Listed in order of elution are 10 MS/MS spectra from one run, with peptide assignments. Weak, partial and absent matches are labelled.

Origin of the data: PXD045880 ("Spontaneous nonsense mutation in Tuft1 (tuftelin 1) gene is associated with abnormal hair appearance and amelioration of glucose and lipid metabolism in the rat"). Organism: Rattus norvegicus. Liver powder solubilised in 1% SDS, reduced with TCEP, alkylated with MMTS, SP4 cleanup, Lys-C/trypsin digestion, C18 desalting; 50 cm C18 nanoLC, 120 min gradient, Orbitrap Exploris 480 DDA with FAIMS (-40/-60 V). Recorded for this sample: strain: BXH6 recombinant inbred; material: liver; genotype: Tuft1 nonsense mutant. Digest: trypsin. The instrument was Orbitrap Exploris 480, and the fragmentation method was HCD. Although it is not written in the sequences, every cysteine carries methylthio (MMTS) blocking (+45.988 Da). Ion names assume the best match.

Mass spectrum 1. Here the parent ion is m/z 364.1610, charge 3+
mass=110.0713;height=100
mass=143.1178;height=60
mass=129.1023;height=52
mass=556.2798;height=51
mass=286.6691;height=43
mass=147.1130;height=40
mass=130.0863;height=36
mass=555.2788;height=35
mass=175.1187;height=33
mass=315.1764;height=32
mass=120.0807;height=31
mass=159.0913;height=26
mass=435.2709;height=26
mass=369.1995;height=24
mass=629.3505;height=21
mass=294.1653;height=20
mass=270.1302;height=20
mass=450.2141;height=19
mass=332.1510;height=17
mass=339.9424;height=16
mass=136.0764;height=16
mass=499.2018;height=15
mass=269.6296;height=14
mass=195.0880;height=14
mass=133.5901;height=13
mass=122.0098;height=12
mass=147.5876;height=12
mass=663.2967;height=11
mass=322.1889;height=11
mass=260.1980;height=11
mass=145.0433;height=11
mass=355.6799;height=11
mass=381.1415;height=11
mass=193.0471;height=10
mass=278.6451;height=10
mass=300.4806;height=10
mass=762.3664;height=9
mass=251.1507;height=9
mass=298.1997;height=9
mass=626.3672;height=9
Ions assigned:
- H immonium, 110.0713
- y1-H2O, 129.1023
- y1-NH3, 130.0863
- y1, 147.1130
- a2, 193.0471
- y7-H2O²⁺, 369.1995
- y6, 626.3672
Match: ACDEGHITAK
Conf.: 60%
Close rivals: something else (40%)

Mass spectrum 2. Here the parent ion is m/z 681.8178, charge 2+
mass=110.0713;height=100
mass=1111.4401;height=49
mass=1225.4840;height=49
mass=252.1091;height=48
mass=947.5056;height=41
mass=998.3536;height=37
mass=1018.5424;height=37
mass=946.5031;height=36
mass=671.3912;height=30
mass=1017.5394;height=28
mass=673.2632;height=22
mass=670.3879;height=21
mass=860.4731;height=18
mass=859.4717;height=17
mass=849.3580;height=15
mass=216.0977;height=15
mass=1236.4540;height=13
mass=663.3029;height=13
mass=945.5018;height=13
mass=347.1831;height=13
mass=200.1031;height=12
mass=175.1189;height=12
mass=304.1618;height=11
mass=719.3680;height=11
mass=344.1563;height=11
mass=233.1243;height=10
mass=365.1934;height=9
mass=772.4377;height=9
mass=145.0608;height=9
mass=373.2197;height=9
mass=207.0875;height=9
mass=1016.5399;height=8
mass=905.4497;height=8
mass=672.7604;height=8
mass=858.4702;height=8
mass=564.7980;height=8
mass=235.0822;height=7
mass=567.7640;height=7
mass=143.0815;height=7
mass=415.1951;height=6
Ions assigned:
- b2, 143.0815
- y6, 719.3680
- y7, 905.4497
Match: AAEDAWTQSQQK
Conf.: 90%
Mods: none | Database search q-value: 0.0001
Probable second peptide in the scan: SGAQASSTPLSPTR [z=2] - b2 145.0608, y1 175.1189, b3 216.0977, b4 344.1563, y3 373.2197, b5 415.1951, y6 670.3879, y8 858.4702, y9 945.5018, y10 1016.5399

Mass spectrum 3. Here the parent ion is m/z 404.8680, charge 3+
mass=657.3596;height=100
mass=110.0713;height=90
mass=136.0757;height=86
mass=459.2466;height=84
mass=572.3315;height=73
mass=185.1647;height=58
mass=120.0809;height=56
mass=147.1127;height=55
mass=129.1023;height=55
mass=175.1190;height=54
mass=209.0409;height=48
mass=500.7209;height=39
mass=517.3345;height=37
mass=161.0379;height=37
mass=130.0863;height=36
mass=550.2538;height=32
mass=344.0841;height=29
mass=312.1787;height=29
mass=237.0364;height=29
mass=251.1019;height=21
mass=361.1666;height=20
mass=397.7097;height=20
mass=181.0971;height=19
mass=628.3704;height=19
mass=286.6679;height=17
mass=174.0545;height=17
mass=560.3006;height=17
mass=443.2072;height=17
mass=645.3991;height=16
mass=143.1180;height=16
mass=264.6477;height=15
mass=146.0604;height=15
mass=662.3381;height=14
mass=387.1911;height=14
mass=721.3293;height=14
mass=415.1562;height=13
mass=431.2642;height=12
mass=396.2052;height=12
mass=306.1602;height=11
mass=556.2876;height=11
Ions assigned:
- H immonium, 110.0713
- y1-H2O, 129.1023
- y1-NH3, 130.0863
- y1, 147.1127
- a2, 185.1647
- internal CGH, 344.0841
- y8²⁺, 397.7097
- y5, 431.2642
- y10²⁺, 500.7209
- y11²⁺, 550.2538
- y6, 560.3006
- y7, 657.3596
Match: IVCGHPEGGGLK
Conf.: 99%
Mods: only the fixed ones | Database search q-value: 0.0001

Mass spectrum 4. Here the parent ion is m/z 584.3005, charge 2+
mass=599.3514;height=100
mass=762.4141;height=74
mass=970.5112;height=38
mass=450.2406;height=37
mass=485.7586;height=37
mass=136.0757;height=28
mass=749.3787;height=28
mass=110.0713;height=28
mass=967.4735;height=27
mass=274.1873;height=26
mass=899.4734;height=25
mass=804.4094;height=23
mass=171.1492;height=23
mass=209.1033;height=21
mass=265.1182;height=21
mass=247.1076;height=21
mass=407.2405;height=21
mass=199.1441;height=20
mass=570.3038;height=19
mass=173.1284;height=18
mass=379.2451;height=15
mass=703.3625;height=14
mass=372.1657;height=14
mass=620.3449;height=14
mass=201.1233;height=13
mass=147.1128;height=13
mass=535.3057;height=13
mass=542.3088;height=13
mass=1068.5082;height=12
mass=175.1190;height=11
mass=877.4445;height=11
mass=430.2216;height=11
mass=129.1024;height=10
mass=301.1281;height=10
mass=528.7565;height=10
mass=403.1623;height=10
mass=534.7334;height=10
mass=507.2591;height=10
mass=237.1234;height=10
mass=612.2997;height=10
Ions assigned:
- y1-H2O, 129.1024
- Y immonium, 136.0757
- y1, 147.1128
- a2, 173.1284
- b2, 201.1233
- y6, 703.3625
- y7, 804.4094
- y8, 967.4735
Match: VTYTAQDEIK
Conf.: 99%
Mods: none | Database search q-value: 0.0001

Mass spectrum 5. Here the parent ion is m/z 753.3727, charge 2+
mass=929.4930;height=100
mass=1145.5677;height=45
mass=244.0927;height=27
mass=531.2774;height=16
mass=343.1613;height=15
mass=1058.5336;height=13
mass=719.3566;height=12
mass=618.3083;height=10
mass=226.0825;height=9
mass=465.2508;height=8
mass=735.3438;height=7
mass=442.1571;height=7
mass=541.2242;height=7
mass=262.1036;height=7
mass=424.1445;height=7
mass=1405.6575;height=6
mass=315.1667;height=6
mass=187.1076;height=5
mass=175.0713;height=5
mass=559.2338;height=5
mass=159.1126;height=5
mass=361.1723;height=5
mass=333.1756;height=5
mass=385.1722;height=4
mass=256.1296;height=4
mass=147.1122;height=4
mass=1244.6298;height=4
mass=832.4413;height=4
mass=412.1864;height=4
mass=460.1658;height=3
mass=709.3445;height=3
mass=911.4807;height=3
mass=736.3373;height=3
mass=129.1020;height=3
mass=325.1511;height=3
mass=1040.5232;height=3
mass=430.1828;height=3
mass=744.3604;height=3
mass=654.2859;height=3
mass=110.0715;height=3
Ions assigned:
- y1-H2O, 129.1020
- y1, 147.1122
- internal SV-CO, 159.1126
- b2, 175.0713
- internal SV, 187.1076
- b3-H2O, 244.0927
- b3, 262.1036
- a4, 333.1756
- b4-H2O, 343.1613
- b4, 361.1723
- internal PDTA, 385.1722
- y9²⁺, 465.2508
- y5, 531.2774
- b6-H2O, 559.2338
- y6, 618.3083
- y7, 719.3566
- prec-H2O²⁺, 744.3604
- y8, 832.4413
- y9-H2O, 911.4807
- y9, 929.4930
- y10-H2O, 1040.5232
- y10, 1058.5336
- y11, 1145.5677
- y12, 1244.6298
Match: SSSVSEPLTSPDTAK
Conf.: 99%
Mods: none | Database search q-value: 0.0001

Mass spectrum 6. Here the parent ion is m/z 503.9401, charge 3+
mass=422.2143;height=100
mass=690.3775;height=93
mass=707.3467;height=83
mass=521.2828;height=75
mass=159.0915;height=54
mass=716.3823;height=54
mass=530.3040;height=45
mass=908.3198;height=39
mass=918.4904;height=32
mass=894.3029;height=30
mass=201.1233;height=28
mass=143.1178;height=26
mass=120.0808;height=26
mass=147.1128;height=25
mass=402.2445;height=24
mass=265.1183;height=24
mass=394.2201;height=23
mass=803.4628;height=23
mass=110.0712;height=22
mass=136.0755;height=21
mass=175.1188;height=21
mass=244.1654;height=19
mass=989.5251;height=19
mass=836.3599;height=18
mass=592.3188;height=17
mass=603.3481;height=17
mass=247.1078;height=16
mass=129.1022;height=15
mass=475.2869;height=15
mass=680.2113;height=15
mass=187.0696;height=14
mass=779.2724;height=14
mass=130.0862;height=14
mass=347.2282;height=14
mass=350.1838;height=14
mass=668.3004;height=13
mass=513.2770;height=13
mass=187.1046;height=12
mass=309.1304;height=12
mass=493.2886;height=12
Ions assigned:
- H immonium, 110.0712
- y1-H2O, 129.1022
- y1-NH3, 130.0862
- y1, 147.1128
- internal AD, 187.0696
- internal LS, 201.1233
- b4, 309.1304
- y3, 347.2282
- a5, 394.2201
- b5, 422.2143
- y4, 475.2869
- a6, 493.2886
- b6, 521.2828
- b7, 592.3188
- y5, 603.3481
- y6, 690.3775
- b8, 707.3467
- y7, 803.4628
- y8, 918.4904
- y9, 989.5251
Match: HGGGIVADLSQQSLK
Conf.: 99%
Mods: none | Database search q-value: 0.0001

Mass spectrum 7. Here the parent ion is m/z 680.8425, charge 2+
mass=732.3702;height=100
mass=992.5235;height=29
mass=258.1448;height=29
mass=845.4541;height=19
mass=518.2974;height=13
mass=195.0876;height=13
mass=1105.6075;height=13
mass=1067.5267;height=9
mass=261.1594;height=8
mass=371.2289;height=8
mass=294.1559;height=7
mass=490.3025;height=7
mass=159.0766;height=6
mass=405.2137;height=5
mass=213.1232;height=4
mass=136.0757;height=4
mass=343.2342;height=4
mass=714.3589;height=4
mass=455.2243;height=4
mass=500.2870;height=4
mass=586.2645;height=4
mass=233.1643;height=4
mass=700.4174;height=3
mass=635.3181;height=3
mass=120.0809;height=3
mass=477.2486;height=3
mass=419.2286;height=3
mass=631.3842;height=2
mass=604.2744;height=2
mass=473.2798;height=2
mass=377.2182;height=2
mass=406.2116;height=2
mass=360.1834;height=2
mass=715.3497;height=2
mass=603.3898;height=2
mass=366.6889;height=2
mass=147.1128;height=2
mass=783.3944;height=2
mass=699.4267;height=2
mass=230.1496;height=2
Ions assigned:
- Y immonium, 136.0757
- y1, 147.1128
- b2, 195.0876
- b3, 294.1559
- y9, 1067.5267
Match: GHVPLLAVCDYK
Conf.: 90%
Mods: only the fixed ones | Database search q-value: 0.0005

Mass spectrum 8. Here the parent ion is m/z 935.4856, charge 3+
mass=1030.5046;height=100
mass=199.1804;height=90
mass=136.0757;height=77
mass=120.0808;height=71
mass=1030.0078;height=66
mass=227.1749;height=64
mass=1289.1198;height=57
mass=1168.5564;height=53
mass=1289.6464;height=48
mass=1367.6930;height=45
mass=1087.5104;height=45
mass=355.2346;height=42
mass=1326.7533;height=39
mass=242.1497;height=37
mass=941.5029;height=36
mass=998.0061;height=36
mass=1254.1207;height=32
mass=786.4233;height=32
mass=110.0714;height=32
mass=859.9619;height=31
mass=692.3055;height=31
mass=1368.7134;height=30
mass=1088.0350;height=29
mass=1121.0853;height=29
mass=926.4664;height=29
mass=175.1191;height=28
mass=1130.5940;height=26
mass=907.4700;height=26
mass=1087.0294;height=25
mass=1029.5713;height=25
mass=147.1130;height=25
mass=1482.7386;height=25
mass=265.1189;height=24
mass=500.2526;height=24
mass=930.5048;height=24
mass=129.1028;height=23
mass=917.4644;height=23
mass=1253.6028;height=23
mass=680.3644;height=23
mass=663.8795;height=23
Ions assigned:
- H immonium, 110.0714
- F immonium, 120.0808
- y1-H2O, 129.1028
- Y immonium, 136.0757
- y1, 147.1130
- a2, 265.1189
- y12²⁺, 663.8795
- y6, 680.3644
- y15²⁺, 786.4233
- y16²⁺, 859.9619
- y8, 930.5048
- y17²⁺, 941.5029
- y9, 1029.5713
- y20-H2O²⁺, 1121.0853
- y12, 1326.7533
Match: EYGPVYTLYFGTSPTVVLHGYDVVK
Conf.: 90%
Mods: none | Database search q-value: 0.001

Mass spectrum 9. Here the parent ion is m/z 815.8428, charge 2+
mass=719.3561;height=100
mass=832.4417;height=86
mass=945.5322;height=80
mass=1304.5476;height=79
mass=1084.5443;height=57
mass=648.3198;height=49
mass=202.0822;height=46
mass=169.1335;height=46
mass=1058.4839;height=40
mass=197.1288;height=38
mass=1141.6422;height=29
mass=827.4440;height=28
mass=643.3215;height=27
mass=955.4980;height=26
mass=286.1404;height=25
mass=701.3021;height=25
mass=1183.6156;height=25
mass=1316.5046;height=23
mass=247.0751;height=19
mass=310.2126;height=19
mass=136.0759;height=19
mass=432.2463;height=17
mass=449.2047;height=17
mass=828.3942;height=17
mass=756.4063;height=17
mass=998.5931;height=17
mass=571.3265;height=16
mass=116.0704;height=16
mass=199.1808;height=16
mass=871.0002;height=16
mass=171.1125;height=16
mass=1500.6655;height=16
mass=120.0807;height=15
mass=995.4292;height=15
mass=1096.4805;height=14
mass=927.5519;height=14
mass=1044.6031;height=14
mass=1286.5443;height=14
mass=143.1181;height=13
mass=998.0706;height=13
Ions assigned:
- b2, 202.0822
- y8, 995.4292
- y9, 1096.4805
- y11, 1316.5046
Match: SNLCATWEALEACK
Conf.: 90%
Mods: only the fixed ones | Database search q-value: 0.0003
Probable second peptide in the scan: AVDYVEQALGYFTR [z=2] - b2 171.1125, b3 286.1404, b4 449.2047, y5 643.3215, y6 756.4063, y7 827.4440, y8 955.4980, y9 1084.5443, y10 1183.6156

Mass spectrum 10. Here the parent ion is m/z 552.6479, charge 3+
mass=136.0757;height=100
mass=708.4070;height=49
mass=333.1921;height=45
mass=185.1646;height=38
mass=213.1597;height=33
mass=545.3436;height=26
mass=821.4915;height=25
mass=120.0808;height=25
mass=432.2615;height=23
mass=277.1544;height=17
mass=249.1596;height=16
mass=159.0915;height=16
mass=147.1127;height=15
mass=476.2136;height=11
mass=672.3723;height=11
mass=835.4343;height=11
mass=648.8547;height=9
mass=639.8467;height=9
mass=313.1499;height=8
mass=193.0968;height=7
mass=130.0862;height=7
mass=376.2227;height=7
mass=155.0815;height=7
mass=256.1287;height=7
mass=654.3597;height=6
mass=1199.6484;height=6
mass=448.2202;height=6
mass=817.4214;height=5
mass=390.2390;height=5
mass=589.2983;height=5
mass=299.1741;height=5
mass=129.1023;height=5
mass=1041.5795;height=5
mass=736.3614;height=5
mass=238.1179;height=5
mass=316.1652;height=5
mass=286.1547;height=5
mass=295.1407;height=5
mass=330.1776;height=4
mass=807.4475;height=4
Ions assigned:
- F immonium, 120.0808
- y1-H2O, 129.1023
- y1-NH3, 130.0862
- Y immonium, 136.0757
- y1, 147.1127
- internal PG, 155.0815
- W immonium, 159.0915
- a2, 185.1646
- b2, 213.1597
- internal PGT-H2O, 238.1179
- internal YL-CO, 249.1596
- internal PGT, 256.1287
- internal YL, 277.1544
- internal VW, 286.1547
- internal PGTG, 313.1499
- y2-NH3, 316.1652
- y2, 333.1921
- internal YLV, 376.2227
- internal LYL, 390.2390
- y3, 432.2615
- internal PGTGY, 476.2136
- y4, 545.3436
- internal PGTGYL, 589.2983
- y11-H2O²⁺, 639.8467
- y11²⁺, 648.8547
- b7-H2O, 654.3597
- b7, 672.3723
- y5, 708.4070
- b8-H2O, 817.4214
- y6, 821.4915
- b8, 835.4343
- y8, 1041.5795
- y10, 1199.6484
Match: VLFPGTGYLYLVWK
Conf.: 99%
Mods: none | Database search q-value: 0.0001